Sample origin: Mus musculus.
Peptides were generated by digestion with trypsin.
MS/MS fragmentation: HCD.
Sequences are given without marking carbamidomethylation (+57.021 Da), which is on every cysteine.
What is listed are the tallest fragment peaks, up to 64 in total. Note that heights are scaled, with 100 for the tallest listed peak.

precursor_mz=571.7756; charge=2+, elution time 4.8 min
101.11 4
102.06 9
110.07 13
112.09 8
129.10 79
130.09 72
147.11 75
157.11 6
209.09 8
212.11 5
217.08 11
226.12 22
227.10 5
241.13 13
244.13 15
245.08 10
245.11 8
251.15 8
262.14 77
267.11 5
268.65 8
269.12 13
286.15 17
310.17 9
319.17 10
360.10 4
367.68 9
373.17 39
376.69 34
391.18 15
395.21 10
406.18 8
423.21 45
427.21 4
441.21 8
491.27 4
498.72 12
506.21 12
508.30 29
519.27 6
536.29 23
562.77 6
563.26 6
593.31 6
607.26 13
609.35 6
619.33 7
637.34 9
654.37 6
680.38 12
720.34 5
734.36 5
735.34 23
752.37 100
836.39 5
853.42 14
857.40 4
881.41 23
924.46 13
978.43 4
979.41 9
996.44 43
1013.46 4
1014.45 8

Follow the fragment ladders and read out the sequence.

In neutral form, the 2+ precursor at m/z 571.7756 has a mass of 1141.537 Da.

y ions, from the C-terminus, starting at water plus a proton (19.018):
y1 147.11: +128.09 = K
y2 262.14: +115.03 = D
y3 391.18: +129.04 = E
y4 506.21: +115.03 = D
y5 607.26: +101.05 = T
y6 720.34: +113.08 = L/I
y7 857.40: +137.06 = H
Mass difference, last y ion to MH+: 285.14 = possibly E + R, or V + W

The b series goes from the N-terminus, and its starting value is a proton (1.007):
b2 286.15: +285.14 = possibly E + R, or V + W
b3 423.21: +137.06 = H
b4 536.29: +113.08 = L/I
b5 637.34: +101.05 = T
b6 752.37: +115.03 = D
b7 881.41: +129.04 = E
b8 996.44: +115.03 = D
Spacing between the final b ion and MH+ minus water: 128.09 = K

From these steps alone: <gap 285.14>HLTDEDK. Read L as L or I.

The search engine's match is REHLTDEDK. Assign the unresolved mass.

RE accounts for the 285.14 gap (calc. 285.144).
Calculated mass 1141.536 Da; observed 1141.537 Da.

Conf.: confident, 99%
Ions assigned:
101.11	imm K
102.06	imm E
110.07	imm H
112.09	imm R-NH3
129.10	y1-H2O+
130.09	y1-NH3+
147.11	y1+
217.08	internal TD
244.13	y2-H2O+
245.08	internal DE
245.11	y2-NH3+
251.15	internal HL
262.14	y2+
267.11	internal EH
268.65	b4++
269.12	b2-NH3+
286.15	b2+
310.17	b5-H2O++
319.17	b5++
360.10	internal DED
367.68	b6-H2O++
373.17	y3-H2O+
376.69	b6++
391.18	y3+
395.21	a3+
406.18	b3-NH3+
423.21	b3+
441.21	b7++
498.72	b8++
506.21	y4+
508.30	a4+
519.27	b4-NH3+
536.29	b4+
562.77	precursor-H2O++
563.26	precursor-NH3++
607.26	y5+
609.35	a5+
619.33	b5-H2O+
637.34	b5+
720.34	y6+
734.36	b6-H2O+
735.34	b6-NH3+
752.37	b6+
853.42	a7+
857.40	y7+
881.41	b7+
978.43	b8-H2O+
979.41	b8-NH3+
996.44	b8+